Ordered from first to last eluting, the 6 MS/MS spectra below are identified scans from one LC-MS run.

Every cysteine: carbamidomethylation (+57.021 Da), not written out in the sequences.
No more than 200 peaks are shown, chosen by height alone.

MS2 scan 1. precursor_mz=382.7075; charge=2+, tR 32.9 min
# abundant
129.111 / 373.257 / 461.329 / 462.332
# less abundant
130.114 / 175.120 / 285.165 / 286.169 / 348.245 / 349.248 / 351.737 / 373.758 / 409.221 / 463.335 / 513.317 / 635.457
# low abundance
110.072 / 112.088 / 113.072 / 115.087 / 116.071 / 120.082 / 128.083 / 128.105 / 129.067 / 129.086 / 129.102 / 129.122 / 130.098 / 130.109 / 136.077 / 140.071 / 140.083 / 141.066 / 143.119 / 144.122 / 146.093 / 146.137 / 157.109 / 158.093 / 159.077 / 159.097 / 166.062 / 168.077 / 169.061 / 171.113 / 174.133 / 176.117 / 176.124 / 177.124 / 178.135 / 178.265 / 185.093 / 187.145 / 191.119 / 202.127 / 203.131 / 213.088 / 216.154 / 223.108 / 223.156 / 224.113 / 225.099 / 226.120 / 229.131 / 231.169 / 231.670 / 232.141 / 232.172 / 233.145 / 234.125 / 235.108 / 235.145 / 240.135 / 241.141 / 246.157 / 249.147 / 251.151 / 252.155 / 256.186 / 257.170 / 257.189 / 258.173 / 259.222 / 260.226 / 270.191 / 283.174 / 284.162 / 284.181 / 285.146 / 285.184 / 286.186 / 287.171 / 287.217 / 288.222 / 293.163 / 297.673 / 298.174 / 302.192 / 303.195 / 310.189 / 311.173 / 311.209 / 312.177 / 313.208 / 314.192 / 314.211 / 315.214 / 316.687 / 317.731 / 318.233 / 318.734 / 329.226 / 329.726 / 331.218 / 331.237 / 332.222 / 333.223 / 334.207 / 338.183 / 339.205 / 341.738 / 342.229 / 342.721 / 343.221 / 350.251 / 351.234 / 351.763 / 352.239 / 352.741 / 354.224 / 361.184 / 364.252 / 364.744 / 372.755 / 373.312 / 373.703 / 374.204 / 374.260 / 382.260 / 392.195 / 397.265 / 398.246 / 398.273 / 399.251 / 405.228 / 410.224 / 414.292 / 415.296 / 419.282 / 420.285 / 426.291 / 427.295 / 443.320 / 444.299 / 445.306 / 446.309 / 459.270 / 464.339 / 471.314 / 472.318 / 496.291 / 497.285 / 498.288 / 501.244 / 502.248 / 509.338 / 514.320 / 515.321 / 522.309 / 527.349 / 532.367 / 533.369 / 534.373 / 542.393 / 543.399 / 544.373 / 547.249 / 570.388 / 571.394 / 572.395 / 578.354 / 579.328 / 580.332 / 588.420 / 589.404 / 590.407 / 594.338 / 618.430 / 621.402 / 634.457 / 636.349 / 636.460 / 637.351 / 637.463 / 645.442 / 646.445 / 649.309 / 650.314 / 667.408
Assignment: QGGIYAR
Reliability: 0.90
Mods: none | Mass error: +3.6 ppm | Share of listed intensity explained: 12% | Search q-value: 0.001 | Protein's organism: Rhizobium etli
Peak annotations:
m/z 175.120: y1
m/z 409.221: y3
m/z 176.124: y1 M+1
m/z 373.703: prec-H2O++
m/z 158.093: a2
m/z 246.157: y2
m/z 579.328: y5
m/z 136.077: imm(Y)
m/z 374.204: prec-H2O++ M+1
m/z 636.349: y6
m/z 501.244: b5-H2O
m/z 410.224: y3 M+1
m/z 112.088: imm(R-NH3)
m/z 580.332: y5 M+1
m/z 168.077: b2-H2O
m/z 169.061: b2-NH3
m/z 338.183: b4-H2O
m/z 229.131: y2-NH3
m/z 522.309: y4
m/z 637.351: y6 M+1
m/z 392.195: y3-NH3
m/z 157.109: y1-H2O
m/z 159.097: a2 M+1
m/z 225.099: b3-H2O
m/z 502.248: b5-H2O M+1

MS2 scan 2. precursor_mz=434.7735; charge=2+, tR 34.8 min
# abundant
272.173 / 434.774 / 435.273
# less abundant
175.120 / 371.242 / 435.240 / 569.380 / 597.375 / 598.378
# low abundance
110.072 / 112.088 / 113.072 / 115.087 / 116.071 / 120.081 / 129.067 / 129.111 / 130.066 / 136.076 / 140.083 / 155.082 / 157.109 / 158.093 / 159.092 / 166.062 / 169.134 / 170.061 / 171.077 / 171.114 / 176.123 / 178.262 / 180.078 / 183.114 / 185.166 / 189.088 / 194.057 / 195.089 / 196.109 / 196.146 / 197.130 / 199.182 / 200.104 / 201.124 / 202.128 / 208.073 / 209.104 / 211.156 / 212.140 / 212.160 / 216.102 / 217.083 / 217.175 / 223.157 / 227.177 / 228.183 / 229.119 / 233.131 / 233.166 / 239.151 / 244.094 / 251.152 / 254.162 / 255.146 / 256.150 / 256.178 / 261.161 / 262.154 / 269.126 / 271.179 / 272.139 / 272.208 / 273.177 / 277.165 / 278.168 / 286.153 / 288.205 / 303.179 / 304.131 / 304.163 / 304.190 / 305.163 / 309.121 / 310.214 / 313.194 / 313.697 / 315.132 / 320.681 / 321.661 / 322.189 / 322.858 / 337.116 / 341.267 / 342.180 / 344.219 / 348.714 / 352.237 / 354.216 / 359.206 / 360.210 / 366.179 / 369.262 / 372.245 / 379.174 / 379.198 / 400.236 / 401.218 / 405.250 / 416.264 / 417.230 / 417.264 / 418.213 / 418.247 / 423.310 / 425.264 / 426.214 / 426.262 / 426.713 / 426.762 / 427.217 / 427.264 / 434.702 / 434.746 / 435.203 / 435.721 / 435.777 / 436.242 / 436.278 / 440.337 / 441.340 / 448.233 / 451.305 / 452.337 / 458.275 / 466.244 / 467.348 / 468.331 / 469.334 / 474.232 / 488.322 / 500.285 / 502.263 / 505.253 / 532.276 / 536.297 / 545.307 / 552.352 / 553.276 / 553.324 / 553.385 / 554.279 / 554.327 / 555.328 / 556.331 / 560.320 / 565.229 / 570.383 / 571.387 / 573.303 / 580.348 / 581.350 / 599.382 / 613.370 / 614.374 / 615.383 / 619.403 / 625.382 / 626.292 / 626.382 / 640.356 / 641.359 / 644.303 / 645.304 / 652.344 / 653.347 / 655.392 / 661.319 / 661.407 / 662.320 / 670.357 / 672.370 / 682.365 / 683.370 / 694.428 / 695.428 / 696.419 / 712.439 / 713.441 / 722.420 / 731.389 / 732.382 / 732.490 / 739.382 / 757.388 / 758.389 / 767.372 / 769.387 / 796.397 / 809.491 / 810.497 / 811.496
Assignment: RVIVEPR
Reliability: 0.99
Mods: none | Mass error: +3.9 ppm | Share of listed intensity explained: 49% | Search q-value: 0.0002 | Protein's organism: Rhizobium etli
Peak annotations:
m/z 434.774: prec++
m/z 272.173: y2
m/z 597.375: b5
m/z 175.120: y1
m/z 569.380: a5
m/z 598.378: b5 M+1
m/z 255.146: y2-NH3
m/z 426.262: prec-NH3++
m/z 273.177: y2 M+1
m/z 712.439: y6
m/z 580.348: b5-NH3
m/z 468.331: b4
m/z 426.762: prec-NH3++ M+1
m/z 570.383: a5 M+1
m/z 613.370: y5
m/z 201.124: internal VE-CO
m/z 158.093: y1-NH3
m/z 157.109: y1-H2O
m/z 713.441: y6 M+1
m/z 440.337: a4
m/z 112.088: imm(R-NH3)
m/z 599.382: b5 M+2
m/z 500.285: y4
m/z 369.262: b3
m/z 581.350: b5-NH3 M+1
m/z 254.162: y2-H2O
m/z 451.305: b4-NH3
m/z 239.151: b2-NH3
m/z 469.334: b4 M+1
m/z 694.428: b6
m/z 614.374: y5 M+1
m/z 256.150: y2-NH3 M+1
m/z 352.237: b3-NH3
m/z 341.267: a3
m/z 427.264: prec-NH3++ M+2
m/z 176.123: y1 M+1
m/z 615.383: y5 M+2
m/z 695.428: b6 M+1
m/z 256.178: b2
m/z 228.183: a2
m/z 229.119: internal VE
m/z 571.387: a5 M+2
m/z 441.340: a4 M+1
m/z 401.218: y3
m/z 202.128: internal VE-CO M+1

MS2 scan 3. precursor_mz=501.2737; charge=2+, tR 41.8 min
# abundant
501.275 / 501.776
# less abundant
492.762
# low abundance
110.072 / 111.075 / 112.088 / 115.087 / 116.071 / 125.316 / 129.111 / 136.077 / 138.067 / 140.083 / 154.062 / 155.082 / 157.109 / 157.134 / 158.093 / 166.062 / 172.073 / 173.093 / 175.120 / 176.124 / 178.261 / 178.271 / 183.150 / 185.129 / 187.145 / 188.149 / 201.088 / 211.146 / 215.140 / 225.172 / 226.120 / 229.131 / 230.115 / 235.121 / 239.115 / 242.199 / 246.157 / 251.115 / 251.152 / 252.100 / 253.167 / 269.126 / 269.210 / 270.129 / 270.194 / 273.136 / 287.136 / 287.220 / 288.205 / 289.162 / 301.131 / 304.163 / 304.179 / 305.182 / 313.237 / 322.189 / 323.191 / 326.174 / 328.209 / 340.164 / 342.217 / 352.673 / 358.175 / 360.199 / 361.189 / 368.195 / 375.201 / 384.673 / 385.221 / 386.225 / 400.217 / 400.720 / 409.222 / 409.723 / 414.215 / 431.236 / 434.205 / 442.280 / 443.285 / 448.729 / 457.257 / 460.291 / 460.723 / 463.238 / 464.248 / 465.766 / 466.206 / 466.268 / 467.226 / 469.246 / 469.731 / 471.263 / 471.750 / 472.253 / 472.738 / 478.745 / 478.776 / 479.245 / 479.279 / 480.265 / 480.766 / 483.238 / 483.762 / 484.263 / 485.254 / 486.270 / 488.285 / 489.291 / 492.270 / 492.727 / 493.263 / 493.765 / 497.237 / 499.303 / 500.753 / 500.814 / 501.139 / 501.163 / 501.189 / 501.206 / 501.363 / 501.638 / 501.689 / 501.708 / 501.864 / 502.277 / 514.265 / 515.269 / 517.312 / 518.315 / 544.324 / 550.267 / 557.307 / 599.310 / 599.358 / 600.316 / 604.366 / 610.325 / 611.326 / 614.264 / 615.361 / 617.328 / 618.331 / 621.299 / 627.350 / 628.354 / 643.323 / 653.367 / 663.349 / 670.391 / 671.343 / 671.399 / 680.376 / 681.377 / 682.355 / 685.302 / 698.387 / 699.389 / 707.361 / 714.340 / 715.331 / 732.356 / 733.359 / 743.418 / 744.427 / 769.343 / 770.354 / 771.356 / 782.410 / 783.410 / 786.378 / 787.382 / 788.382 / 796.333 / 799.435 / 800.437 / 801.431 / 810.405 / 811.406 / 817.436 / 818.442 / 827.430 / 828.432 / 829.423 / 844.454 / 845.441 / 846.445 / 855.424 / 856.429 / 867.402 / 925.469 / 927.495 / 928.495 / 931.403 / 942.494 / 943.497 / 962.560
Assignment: RLDELAER
Reliability: 0.99
Mods: none | Mass error: +2.7 ppm | Share of listed intensity explained: 63% | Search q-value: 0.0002 | Protein's organism: Rhizobium etli
Peak annotations:
m/z 501.275: prec++
m/z 492.762: prec-NH3++
m/z 175.120: y1
m/z 827.430: b7
m/z 493.263: prec-NH3++ M+1
m/z 680.376: b6-H2O
m/z 617.328: y5
m/z 385.221: b3
m/z 845.441: y7
m/z 698.387: b6
m/z 828.432: b7 M+1
m/z 514.265: b4
m/z 732.356: y6
m/z 799.435: a7
m/z 627.350: b5
m/z 488.285: y4
m/z 681.377: b6-H2O M+1
m/z 846.445: y7 M+1
m/z 158.093: y1-NH3
m/z 618.331: y5 M+1
m/z 492.270: prec-H2O++
m/z 157.134: internal LA-CO
m/z 287.136: y2-NH3
m/z 699.389: b6 M+1
m/z 157.109: y1-H2O
m/z 670.391: a6
m/z 800.437: a7 M+1
m/z 733.359: y6 M+1
m/z 810.405: b7-NH3
m/z 386.225: b3 M+1
m/z 112.088: imm(R-NH3)
m/z 358.175: y3-NH3
m/z 628.354: b5 M+1
m/z 515.269: b4 M+1
m/z 368.195: b3-NH3
m/z 270.194: b2
m/z 486.270: a4
m/z 375.201: y3
m/z 610.325: b5-NH3
m/z 497.237: b4-NH3
m/z 201.088: internal AE
m/z 176.124: y1 M+1
m/z 715.331: y6-NH3
m/z 493.765: prec-NH3++ M+2
m/z 811.406: b7-NH3 M+1
m/z 489.291: y4 M+1
m/z 253.167: b2-NH3
m/z 185.129: internal LA
m/z 471.263: y4-NH3
m/z 304.163: y2
m/z 242.199: a2
m/z 599.358: a5
m/z 714.340: y6-H2O
m/z 671.399: a6 M+1
m/z 414.215: b7++
m/z 173.093: internal AE-CO
m/z 611.326: b5-NH3 M+1

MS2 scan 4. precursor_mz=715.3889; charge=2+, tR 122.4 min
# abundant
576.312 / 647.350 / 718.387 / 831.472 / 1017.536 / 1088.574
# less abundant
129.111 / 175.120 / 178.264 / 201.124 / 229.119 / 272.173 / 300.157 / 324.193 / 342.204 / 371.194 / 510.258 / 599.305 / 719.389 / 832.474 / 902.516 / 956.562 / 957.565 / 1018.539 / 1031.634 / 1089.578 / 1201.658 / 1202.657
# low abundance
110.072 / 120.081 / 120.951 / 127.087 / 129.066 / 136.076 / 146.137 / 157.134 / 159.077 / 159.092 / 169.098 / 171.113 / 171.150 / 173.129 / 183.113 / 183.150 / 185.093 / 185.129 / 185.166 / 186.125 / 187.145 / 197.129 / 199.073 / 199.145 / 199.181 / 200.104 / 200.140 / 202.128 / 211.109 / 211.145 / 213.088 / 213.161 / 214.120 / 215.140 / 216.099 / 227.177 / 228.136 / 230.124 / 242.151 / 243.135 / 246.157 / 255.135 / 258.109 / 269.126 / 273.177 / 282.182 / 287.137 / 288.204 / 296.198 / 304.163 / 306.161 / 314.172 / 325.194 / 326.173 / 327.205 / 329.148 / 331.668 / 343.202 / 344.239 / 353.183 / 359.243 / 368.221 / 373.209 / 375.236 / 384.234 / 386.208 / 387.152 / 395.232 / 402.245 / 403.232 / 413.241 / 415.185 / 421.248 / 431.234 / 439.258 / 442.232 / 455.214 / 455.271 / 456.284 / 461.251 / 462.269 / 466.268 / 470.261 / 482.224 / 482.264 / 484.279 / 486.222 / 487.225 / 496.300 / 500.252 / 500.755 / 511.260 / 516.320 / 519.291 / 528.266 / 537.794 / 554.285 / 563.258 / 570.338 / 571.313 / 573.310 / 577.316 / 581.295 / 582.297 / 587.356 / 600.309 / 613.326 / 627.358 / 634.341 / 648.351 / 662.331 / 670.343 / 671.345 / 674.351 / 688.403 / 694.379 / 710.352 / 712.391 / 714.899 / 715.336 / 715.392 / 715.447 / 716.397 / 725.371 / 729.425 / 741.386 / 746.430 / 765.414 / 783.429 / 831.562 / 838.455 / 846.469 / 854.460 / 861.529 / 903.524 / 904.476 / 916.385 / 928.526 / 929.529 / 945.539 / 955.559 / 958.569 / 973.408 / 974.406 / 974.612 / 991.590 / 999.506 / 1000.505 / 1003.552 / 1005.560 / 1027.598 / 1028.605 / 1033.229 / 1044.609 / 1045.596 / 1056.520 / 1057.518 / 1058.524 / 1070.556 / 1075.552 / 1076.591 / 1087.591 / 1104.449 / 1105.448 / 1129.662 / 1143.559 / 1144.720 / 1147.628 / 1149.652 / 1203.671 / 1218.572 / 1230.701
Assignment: EVIADAIAAGGSSLR
Reliability: 0.99
Mods: none | Mass error: +4.2 ppm | Share of listed intensity explained: 63% | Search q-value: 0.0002 | Protein's organism: Rhizobium etli
Peak annotations:
m/z 718.387: y8
m/z 1088.574: y12
m/z 1017.536: y11
m/z 576.312: y6
m/z 831.472: y9
m/z 647.350: y7
m/z 229.119: b2
m/z 902.516: y10
m/z 201.124: a2
m/z 1089.578: y12 M+1
m/z 719.389: y8 M+1
m/z 1201.658: y13
m/z 175.120: y1
m/z 300.157: internal IAD
m/z 1018.539: y11 M+1
m/z 599.305: b6
m/z 342.204: b3
m/z 324.193: b3-H2O
m/z 832.474: y9 M+1
m/z 371.194: internal IADA
m/z 1202.657: y13 M+1
m/z 510.258: b5-H2O
m/z 903.524: y10 M+1
m/z 581.295: b6-H2O
m/z 648.351: y7 M+1
m/z 519.291: y5
m/z 211.109: b2-H2O
m/z 577.316: y6 M+1
m/z 258.109: internal ADA
m/z 600.309: b6 M+1
m/z 395.232: b4-H2O
m/z 528.266: b5
m/z 185.129: internal IA
m/z 157.134: internal IA-CO
m/z 462.269: y4
m/z 413.241: b4
m/z 712.391: b7
m/z 571.313: a6
m/z 582.297: b6-H2O M+1
m/z 288.204: y2
m/z 715.392: prec++
m/z 325.194: b3-H2O M+1
m/z 185.166: internal VI-CO
m/z 694.379: b7-H2O
m/z 783.429: b8
m/z 1070.556: y12-H2O
m/z 213.161: internal VI
m/z 511.260: b5-H2O M+1
m/z 1203.671: y13 M+2
m/z 854.460: b9
m/z 375.236: y3
m/z 129.066: internal AG
m/z 327.205: internal AIAA
m/z 230.124: b2 M+1
m/z 202.128: a2 M+1
m/z 765.414: b8-H2O
m/z 200.104: internal AAG

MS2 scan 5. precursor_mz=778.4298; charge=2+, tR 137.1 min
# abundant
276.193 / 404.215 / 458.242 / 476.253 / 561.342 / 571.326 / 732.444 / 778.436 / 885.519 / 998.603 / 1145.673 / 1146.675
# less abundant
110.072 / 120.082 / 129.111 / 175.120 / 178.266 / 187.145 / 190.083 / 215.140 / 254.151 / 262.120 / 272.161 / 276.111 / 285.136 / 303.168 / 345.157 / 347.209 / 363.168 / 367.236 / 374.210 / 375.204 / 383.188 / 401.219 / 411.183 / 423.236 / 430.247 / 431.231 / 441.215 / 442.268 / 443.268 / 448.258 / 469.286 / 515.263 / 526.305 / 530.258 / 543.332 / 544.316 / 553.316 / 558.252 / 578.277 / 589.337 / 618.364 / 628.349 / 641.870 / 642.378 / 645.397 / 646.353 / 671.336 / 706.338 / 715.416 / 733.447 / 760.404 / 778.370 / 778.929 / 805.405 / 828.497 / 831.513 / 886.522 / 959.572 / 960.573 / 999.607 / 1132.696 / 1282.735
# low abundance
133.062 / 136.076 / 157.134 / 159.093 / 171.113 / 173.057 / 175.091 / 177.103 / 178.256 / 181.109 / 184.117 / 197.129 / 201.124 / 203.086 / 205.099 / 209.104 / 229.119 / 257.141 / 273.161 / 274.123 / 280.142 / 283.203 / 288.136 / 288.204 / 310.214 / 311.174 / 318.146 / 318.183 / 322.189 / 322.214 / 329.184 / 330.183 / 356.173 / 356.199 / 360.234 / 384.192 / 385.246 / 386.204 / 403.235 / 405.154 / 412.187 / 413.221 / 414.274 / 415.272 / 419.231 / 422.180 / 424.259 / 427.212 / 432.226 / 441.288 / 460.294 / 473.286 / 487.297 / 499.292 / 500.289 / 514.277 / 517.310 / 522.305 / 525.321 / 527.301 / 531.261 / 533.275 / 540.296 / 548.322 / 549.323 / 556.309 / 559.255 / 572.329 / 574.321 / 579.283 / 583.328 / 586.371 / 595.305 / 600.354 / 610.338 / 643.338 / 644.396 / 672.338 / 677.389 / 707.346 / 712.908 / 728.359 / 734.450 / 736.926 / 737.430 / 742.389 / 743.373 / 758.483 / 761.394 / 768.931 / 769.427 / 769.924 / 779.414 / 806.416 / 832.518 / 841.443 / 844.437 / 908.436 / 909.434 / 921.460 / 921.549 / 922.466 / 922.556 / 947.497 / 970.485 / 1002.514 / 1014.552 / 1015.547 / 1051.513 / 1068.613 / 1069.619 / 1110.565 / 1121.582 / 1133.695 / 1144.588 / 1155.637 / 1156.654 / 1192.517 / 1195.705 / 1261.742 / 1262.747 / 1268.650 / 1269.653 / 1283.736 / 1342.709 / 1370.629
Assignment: MAAHFLGIELNAIR
Reliability: 0.99
Mods: none | Mass error: +7.1 ppm | Share of listed intensity explained: 29% | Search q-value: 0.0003 | Protein's organism: Rhizobium etli
Peak annotations:
m/z 1145.673: y10
m/z 998.603: y9
m/z 885.519: y8
m/z 1146.675: y10 M+1
m/z 999.607: y9 M+1
m/z 558.252: b5
m/z 411.183: b4
m/z 383.188: a4
m/z 886.522: y8 M+1
m/z 641.870: y11++
m/z 110.072: imm(H)
m/z 175.120: y1
m/z 530.258: a5
m/z 715.416: y6
m/z 120.082: imm(F)
m/z 671.336: b6
m/z 828.497: y7
m/z 1282.735: y11
m/z 769.427: prec-H2O++
m/z 586.371: y5
m/z 356.173: internal AHF
m/z 769.924: prec-H2O++ M+1
m/z 643.338: a6
m/z 203.086: b2
m/z 1283.736: y11 M+1
m/z 728.359: b7
m/z 531.261: a5 M+1
m/z 384.192: a4 M+1
m/z 677.389: y12++
m/z 318.183: internal FLG
m/z 473.286: y4
m/z 559.255: b5 M+1
m/z 841.443: b8
m/z 1268.650: b12
m/z 288.204: y2
m/z 712.908: y13++
m/z 1269.653: b12 M+1
m/z 672.338: b6 M+1
m/z 427.212: internal AAHF
m/z 280.142: internal AAH
m/z 412.187: b4 M+1
m/z 274.123: b3
m/z 970.485: b9
m/z 175.091: a2

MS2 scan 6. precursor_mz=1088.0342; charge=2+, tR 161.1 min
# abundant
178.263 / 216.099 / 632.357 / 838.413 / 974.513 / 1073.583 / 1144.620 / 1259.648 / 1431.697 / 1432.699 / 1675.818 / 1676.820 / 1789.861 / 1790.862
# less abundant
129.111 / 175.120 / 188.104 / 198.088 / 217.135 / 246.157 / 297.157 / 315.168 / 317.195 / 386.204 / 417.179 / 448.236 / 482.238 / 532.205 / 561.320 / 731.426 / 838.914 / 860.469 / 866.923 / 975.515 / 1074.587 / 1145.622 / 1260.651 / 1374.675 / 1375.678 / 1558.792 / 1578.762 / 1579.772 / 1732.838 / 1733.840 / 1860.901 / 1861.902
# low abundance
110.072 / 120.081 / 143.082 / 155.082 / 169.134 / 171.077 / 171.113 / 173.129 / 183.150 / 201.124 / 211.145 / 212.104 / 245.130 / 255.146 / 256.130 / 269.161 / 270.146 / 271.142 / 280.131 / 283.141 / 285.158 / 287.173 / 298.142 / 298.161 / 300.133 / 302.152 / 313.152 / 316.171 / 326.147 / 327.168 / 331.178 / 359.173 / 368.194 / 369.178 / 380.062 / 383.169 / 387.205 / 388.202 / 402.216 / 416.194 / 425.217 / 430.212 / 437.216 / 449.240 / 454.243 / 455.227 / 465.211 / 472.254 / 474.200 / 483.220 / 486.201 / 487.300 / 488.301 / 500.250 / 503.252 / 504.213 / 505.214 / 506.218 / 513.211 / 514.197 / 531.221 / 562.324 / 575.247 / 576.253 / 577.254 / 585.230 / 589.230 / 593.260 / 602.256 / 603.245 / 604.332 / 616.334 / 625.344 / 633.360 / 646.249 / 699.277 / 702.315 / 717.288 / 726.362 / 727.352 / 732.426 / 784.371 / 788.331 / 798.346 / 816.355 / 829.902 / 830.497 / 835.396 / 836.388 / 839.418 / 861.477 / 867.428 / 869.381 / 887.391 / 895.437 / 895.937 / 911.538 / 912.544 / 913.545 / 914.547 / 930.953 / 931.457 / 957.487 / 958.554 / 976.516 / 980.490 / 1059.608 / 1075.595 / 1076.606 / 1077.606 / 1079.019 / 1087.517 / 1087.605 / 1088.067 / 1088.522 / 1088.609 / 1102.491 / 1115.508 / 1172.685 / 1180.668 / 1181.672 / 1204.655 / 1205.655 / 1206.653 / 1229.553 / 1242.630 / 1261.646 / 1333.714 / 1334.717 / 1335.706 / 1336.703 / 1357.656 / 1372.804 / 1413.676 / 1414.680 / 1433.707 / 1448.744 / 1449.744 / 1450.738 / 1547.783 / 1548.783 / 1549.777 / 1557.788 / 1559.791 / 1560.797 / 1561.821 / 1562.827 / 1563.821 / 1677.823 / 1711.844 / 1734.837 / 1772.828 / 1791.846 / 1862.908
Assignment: NTVAGGPFGDDAVNEVALMAAR
Reliability: 0.99
Mods: none | Mass error: +5.2 ppm | Share of listed intensity explained: 76% | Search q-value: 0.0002 | Protein's organism: Rhizobium etli
Peak annotations:
m/z 1431.697: y14
m/z 974.513: y9
m/z 1144.620: y11
m/z 1675.818: y16
m/z 632.357: y6
m/z 1789.861: y18
m/z 1259.648: y12
m/z 1432.699: y14 M+1
m/z 216.099: b2
m/z 1073.583: y10
m/z 1790.862: y18 M+1
m/z 838.413: y16++
m/z 1676.820: y16 M+1
m/z 1374.675: y13
m/z 448.236: y4
m/z 1860.901: y19
m/z 297.157: b3-H2O
m/z 315.168: b3
m/z 317.195: y3
m/z 1732.838: y17
m/z 975.515: y9 M+1
m/z 731.426: y7
m/z 1260.651: y12 M+1
m/z 561.320: y5
m/z 1861.902: y19 M+1
m/z 1145.622: y11 M+1
m/z 838.914: y16++ M+1
m/z 175.120: y1
m/z 860.469: y8
m/z 1074.587: y10 M+1
m/z 198.088: b2-H2O
m/z 1375.678: y13 M+1
m/z 1733.840: y17 M+1
m/z 1578.762: y15
m/z 866.923: y17++
m/z 246.157: y2
m/z 188.104: a2
m/z 417.179: internal PFGD
m/z 482.238: b6-H2O
m/z 386.204: b4
m/z 1579.772: y15 M+1
m/z 217.135: internal PF-CO
m/z 532.205: internal PFGDD
m/z 633.360: y6 M+1
m/z 287.173: a3
m/z 930.953: y19++
m/z 867.428: y17++ M+1
m/z 483.220: b6-NH3
m/z 212.104: internal GGP
m/z 1433.707: y14 M+2
m/z 732.426: y7 M+1
m/z 368.194: b4-H2O
m/z 861.477: y8 M+1
m/z 425.217: b5-H2O
m/z 359.173: internal GGPF
m/z 931.457: y19++ M+1
m/z 302.152: internal GPF
m/z 120.081: imm(F)
m/z 603.245: internal PFGDDA
m/z 449.240: y4 M+1
m/z 1677.823: y16 M+2
m/z 562.324: y5 M+1
m/z 1075.595: y10 M+2
m/z 283.141: internal AGGP
m/z 1414.680: y14-NH3
m/z 1413.676: y14-H2O
m/z 155.082: internal GP
m/z 1734.837: y17 M+2
m/z 245.130: internal PF
m/z 500.250: b6
m/z 726.362: b8-H2O
m/z 895.937: y18++ M+1
m/z 171.113: internal VA
m/z 1862.908: y19 M+2
m/z 829.902: y16-NH3++
m/z 1261.646: y12 M+2
m/z 957.487: y9-NH3
m/z 201.124: internal TV
m/z 895.437: y18++
m/z 316.171: internal ALM
m/z 784.371: b9-NH3
m/z 1079.019: prec-H2O++
m/z 298.142: b3-NH3
m/z 839.418: y16++ M+2
m/z 1102.491: b12
m/z 472.254: a6
m/z 980.490: y20++
m/z 1242.630: y12-NH3
m/z 173.129: internal TV-CO
m/z 1772.828: y18-NH3
m/z 976.516: y9 M+2
m/z 143.082: internal AA
m/z 1076.606: y10 M+3
m/z 285.158: internal AVN
m/z 387.205: internal ALMA
m/z 298.161: b3-H2O M+1
m/z 1357.656: y13-NH3
m/z 369.178: b4-NH3

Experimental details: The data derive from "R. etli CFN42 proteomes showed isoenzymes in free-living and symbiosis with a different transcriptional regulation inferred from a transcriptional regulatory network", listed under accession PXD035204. The biological material was derived from Rhizobium etli CFN 42. Sample details: strain: CFN42; material: bacteroids from root nodules; setting: symbiosis with Phaseolus vulgaris; time: 18 days post-inoculation. Protease for the digest: trypsin. Instrument: LTQ (fragmentation by HCD).